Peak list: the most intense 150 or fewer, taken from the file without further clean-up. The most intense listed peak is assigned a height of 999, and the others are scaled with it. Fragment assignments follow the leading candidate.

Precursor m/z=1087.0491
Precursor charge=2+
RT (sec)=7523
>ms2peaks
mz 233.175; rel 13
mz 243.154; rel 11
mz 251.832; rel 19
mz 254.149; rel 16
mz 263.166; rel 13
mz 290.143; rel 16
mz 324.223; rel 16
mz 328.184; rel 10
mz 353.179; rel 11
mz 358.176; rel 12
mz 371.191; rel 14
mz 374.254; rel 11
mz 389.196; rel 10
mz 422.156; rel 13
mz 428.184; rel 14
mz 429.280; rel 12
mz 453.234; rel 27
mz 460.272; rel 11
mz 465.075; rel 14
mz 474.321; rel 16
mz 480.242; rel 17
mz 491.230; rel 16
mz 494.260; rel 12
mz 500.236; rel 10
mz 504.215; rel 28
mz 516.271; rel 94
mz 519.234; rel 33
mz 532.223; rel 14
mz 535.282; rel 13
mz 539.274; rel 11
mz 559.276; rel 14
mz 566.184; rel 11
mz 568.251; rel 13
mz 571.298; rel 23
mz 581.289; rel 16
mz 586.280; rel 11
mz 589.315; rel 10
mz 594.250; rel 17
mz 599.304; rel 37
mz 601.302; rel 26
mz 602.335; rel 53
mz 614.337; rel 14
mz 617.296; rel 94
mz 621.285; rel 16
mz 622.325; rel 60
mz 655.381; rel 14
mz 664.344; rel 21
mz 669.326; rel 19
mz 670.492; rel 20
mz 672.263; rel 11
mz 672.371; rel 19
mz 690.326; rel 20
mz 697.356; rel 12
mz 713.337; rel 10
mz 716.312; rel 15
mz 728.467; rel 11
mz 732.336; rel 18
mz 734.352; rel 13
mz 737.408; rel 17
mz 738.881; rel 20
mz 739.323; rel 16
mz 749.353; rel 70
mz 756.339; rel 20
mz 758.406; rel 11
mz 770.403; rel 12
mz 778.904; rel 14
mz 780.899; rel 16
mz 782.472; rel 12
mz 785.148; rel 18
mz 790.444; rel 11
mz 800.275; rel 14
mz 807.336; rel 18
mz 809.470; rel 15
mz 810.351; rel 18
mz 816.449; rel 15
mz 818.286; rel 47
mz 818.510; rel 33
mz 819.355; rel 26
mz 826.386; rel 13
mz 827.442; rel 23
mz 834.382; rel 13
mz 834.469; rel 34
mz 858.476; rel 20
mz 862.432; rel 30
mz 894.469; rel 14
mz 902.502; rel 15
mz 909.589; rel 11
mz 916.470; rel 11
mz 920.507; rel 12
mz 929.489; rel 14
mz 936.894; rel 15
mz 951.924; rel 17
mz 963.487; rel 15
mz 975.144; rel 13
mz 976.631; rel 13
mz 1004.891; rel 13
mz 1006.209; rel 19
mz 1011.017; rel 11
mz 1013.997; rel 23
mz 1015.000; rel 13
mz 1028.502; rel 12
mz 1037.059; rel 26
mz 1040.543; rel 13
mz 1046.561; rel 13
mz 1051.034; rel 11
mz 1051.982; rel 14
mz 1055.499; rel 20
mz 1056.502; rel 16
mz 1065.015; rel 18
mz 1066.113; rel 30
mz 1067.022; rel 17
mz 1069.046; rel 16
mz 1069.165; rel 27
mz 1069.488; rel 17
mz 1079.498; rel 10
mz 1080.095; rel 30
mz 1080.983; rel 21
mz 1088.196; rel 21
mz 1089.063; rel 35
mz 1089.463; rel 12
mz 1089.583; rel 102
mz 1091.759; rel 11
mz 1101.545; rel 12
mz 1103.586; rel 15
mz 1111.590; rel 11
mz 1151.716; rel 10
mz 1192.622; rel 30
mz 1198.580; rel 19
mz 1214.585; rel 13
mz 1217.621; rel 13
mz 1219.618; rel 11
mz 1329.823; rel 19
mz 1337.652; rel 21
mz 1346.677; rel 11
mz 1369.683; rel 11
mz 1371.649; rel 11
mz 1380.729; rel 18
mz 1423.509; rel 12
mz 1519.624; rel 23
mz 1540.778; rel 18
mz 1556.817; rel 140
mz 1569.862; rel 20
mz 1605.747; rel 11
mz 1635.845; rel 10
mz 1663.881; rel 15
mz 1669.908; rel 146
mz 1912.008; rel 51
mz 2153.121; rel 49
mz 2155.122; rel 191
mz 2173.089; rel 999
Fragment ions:
290.14 y2 +DR
749.35 y5 +W[Dioxidation]QI
862.43 y6 +L
1103.59 y8 +QL
1217.62 y9 +N
1346.68 y10 +E
1556.82 y12 +PI
778.90 y12 2+
1669.91 y13 +L
389.20 b4
827.44 b8
1198.58 b11 +ENQ
732.34 y5-NH3
770.40 y12-NH3 2+
371.19 b4-H2O
599.30 b6-H2O
2173.09 p
Putative peptide: TSTVDLPIENQLLW[Dioxidation]QIDR (40%); or none of these (60%)
Measured neutral mass: 2172.084 Da

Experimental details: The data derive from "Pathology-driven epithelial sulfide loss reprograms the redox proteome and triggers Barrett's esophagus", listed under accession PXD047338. Species: Homo sapiens. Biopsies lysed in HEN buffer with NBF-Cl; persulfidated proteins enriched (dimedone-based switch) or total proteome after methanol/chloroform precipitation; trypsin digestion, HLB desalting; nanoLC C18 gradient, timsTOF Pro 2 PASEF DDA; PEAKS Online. Sample details: material: esophageal biopsy. Protease: trypsin. Instrument | timsTOF Pro 2.